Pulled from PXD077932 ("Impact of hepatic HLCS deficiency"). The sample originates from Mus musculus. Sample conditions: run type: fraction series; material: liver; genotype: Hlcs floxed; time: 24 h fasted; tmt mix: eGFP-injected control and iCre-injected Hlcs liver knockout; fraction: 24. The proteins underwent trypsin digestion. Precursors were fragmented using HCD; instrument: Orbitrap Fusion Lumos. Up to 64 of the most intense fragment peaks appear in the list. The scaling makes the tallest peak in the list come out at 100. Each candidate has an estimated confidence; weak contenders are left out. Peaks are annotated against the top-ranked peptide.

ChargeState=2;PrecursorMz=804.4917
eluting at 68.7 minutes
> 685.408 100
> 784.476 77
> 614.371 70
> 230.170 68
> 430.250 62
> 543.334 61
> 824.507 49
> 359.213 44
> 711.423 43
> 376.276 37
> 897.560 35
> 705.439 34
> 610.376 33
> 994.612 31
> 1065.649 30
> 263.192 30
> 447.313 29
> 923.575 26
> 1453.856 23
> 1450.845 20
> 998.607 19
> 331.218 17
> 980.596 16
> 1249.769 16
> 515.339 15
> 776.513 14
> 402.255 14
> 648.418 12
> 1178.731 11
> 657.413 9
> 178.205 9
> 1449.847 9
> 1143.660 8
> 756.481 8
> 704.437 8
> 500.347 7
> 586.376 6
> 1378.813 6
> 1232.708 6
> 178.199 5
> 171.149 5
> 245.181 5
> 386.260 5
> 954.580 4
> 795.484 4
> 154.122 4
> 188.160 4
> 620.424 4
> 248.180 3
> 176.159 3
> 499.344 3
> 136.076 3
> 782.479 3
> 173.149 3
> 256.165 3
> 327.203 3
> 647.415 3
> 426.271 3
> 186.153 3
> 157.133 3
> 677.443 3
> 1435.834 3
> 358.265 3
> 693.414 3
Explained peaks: {"y(1)": 376.28, "y(2)": 447.31, "y(3)": 610.38, "y(4)": 711.42, "y(5)": 824.51, "y(6)": 923.58, "y(7)": 994.61, "y(8)": 1065.65, "y(9)": 1178.73, "y(10)": 1249.77, "b(1)": 359.21, "b(2)": 430.25, "b(3)": 543.33, "b(4)": 614.37, "b(5)": 685.41, "b(6)": 784.48, "b(7)": 897.56, "b(8)": 998.61, "b(10)": 1232.71, "y(1)-H2O": 358.27, "y(4)-H2O": 693.41, "b(8)-H2O": 980.60, "b(9)-H2O": 1143.66, "a(1)": 331.22, "a(2)": 402.26, "a(3)": 515.34, "a(4)": 586.38, "a(5)": 657.41, "a(6)": 756.48, "parent-H2O²⁺": 795.48, "int. ALA": 256.17, "int. ALAA": 327.20, "Y immonium": 136.08, "intact tag": 230.17}
Sequence: [+229.1629]-EALAAVLTYAK[+229.1629]
Estimated confidence: secure
Precursor error: -0.7 ppm; Bonds covered: 10 of 10